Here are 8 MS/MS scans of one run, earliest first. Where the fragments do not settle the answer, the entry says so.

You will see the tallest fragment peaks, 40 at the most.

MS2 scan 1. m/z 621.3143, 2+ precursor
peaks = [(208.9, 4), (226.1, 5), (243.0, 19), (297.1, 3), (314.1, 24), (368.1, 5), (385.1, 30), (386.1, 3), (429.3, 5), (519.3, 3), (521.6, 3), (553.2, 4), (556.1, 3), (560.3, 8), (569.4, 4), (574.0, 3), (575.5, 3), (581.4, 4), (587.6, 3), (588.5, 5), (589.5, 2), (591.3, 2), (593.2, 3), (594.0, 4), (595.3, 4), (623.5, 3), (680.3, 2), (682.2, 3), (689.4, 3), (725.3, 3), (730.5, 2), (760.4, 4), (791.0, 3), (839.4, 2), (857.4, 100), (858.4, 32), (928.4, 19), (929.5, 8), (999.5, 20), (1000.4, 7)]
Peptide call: NQAAPAEGQTVR
Conf.: 0.99
Elemental formula: C50H84N18O19
Theoretical neutral mass: 1240.6160 Da
Observed mass: 1240.614 Da
Order taken from the database: N1-Q2, G8-R12
Ions assigned:
b2-NH3+	226.1
b2+	243.0
b3-NH3+	297.1
b3+	314.1
b4-NH3+	368.1
b4+	385.1
b4+ isotope	386.1
y8++	429.3
b6+	553.2
y5+	560.3
b7+	682.2
y6+	689.4
y7+	760.4
y8+	857.4
y8+ isotope	858.4
y9+	928.4
y9+ isotope	929.5
y10+	999.5
y10+ isotope	1000.4

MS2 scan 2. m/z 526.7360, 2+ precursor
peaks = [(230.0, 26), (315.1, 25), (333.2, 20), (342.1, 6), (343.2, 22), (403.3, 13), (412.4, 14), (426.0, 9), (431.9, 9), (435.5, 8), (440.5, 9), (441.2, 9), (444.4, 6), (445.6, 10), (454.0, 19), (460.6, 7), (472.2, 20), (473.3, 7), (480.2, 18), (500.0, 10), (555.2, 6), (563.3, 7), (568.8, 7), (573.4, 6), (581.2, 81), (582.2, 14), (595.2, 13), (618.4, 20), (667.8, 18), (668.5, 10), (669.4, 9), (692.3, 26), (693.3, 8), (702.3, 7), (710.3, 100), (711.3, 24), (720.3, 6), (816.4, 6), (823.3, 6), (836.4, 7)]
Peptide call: DGGLETM[+15.9949]TGR
Conf.: 0.99
Elemental formula: C40H69N13O18S
Theoretical neutral mass: 1051.4604 Da
Observed mass: 1051.457 Da
Order taken from the database: D1-G3, T8-R10
Ions assigned:
b3+	230.0
a4+ or y3-H2O+	315.1
y3+	333.2
b4+	343.2
y7-H2O++	403.3
y7++	412.4
y8-H2O++	431.9
b5+	472.2
b5+ isotope	473.3
y4+	480.2
b6-H2O+	555.2
y5-H2O+	563.3
b6+	573.4
y5+	581.2
y5+ isotope	582.2
y6-H2O+ or a7+	692.3
b7-H2O+	702.3
y6+	710.3
y6+ isotope	711.3
b7+	720.3
y7+	823.3

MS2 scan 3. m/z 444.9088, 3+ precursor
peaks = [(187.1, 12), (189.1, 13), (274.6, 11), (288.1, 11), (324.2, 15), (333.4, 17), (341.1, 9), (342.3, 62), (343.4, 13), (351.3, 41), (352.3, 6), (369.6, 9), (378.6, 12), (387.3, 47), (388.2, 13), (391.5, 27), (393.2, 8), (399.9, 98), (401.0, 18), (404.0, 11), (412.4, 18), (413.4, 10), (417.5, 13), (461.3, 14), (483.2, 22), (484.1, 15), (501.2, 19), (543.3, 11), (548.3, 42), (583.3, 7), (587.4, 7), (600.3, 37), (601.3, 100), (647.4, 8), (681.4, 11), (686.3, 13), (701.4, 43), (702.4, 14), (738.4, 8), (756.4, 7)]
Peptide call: no confident match
Observed mass: 1331.705 Da

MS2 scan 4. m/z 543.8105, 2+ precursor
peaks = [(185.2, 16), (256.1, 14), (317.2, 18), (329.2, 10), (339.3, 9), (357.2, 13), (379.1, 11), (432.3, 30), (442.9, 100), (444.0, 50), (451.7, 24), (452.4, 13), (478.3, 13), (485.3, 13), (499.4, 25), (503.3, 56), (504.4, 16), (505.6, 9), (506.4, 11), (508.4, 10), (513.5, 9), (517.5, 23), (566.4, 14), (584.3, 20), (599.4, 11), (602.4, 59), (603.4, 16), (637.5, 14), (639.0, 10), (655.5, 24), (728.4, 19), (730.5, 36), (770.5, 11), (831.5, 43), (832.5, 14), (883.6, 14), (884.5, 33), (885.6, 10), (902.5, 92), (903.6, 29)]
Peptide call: not identified
Observed mass: 1085.606 Da

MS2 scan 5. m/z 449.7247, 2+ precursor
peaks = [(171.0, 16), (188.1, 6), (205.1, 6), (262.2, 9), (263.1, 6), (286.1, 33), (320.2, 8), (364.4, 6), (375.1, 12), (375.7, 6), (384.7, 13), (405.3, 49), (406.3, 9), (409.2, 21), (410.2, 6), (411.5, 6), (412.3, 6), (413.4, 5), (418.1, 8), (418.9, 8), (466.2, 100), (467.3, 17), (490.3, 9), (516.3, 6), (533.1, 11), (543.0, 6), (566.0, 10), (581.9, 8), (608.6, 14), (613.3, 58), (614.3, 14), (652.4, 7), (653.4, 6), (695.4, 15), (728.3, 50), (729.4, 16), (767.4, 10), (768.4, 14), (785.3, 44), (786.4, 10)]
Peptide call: LGDFGFSR
Conf.: 0.98
Elemental formula: C41H59N11O12
Theoretical neutral mass: 897.4345 Da
Observed mass: 897.435 Da
Order taken from the database: S7-R8
Ions assigned:
b2+	171.0
y2+	262.2
b3+	286.1
y3+	409.2
y3+ isotope	410.2
y4+	466.2
y4+ isotope	467.3
b5+	490.3
y5+	613.3
y5+ isotope	614.3
y6+	728.3
y6+ isotope	729.4
y7-H2O+	767.4
y7+	785.3
y7+ isotope	786.4

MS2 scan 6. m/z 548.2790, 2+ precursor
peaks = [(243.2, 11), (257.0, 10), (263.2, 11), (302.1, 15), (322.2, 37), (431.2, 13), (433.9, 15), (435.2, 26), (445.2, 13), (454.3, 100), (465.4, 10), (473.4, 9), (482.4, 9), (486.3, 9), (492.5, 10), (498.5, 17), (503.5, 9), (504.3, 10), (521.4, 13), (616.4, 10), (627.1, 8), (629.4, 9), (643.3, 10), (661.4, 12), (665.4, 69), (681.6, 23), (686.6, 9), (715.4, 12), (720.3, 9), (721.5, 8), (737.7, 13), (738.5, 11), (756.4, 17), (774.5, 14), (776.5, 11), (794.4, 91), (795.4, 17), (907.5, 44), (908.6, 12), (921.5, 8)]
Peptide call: GMIEETIFR
Conf.: 0.95
Elemental formula: C48H78N12O15S
Theoretical neutral mass: 1094.5430 Da
Observed mass: 1094.543 Da
Order taken from the database: G1-M2, E5-T6
Ions assigned:
b3+	302.1
y2+	322.2
b4+	431.2
y3+	435.2
y7++	454.3
b6-H2O+	643.3
b6+	661.4
y5+	665.4
b7-H2O+	756.4
b7+	774.5
y6+	794.4
y6+ isotope	795.4
y7+	907.5
y7+ isotope	908.6
b8+	921.5

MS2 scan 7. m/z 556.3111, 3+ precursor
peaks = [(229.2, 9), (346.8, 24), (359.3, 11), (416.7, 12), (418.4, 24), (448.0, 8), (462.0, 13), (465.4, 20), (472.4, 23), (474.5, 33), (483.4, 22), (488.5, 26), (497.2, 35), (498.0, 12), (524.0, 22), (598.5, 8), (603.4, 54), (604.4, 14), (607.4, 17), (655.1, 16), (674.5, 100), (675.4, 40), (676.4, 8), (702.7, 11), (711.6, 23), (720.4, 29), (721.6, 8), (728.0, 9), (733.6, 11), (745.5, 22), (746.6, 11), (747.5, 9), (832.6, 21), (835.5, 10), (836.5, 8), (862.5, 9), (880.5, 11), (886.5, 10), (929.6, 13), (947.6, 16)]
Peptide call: unidentified
Observed mass: 1665.911 Da

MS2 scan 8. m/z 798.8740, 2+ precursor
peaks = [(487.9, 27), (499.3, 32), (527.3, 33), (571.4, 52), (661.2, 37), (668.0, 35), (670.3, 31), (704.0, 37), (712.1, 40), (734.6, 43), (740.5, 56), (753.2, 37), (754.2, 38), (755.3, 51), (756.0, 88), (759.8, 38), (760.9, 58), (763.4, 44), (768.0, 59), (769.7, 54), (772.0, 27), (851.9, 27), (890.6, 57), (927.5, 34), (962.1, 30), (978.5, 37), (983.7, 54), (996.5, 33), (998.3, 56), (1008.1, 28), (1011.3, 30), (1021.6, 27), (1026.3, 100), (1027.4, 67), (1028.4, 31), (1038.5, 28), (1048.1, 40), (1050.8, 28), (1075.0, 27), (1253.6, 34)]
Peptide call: unidentified
Observed mass: 1595.733 Da

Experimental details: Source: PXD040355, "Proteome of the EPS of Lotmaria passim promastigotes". Sample conditions: organism: Lotmaria passim; material: extracellular polymeric substances with extracellular vesicles from promastigotes; time: late-log phase; extract: 100,000 x g ultracentrifugation pellet, in-gel trypsin digest. Peptides were produced with trypsin as the protease. Recorded with CID fragmentation (instrument: LTQ Orbitrap Velos). Fragments were measured at unit resolution, so match them within 0.5 m/z.